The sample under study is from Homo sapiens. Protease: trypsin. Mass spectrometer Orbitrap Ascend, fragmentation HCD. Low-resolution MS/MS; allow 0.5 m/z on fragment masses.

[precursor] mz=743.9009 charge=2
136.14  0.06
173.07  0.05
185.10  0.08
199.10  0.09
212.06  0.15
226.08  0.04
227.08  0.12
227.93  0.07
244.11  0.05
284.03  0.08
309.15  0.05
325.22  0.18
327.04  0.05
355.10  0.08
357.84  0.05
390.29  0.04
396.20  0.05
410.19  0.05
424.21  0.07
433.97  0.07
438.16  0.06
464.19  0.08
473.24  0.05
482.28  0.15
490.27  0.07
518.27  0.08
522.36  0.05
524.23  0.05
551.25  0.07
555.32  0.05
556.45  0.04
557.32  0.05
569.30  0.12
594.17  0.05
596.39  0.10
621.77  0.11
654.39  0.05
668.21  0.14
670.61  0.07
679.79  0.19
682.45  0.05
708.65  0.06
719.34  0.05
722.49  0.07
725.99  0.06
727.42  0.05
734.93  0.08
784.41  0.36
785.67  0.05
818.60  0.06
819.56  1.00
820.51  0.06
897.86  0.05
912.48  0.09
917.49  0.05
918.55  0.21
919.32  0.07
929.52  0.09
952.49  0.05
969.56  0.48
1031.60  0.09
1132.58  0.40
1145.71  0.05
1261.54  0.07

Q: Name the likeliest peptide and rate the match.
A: EDPNLVPSISNK[Label:13C(6)15N(2)]R[Label:13C(6)15N(4)]
Confidence in the match: secure

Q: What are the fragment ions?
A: 185.10 -> y1; 522.36 -> y4; 722.49 -> y6; 819.56 -> y7; 410.19 -> y7^2; 918.55 -> y8; 1031.60 -> y9; 1145.71 -> y10; 621.77 -> y11^2; 679.79 -> y12^2; 569.30 -> b5; 668.21 -> b6; 227.08 -> b2-18; 438.16 -> b4-18; 551.25 -> b5-18; 734.93 -> precursor-18^2; 820.51 -> y7 iso1

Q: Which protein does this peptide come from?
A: Cytochrome c oxidase subunit 5B, mitochondrial (COX5B, P10606), residues 75 to 87.

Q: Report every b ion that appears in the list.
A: b5 and b6.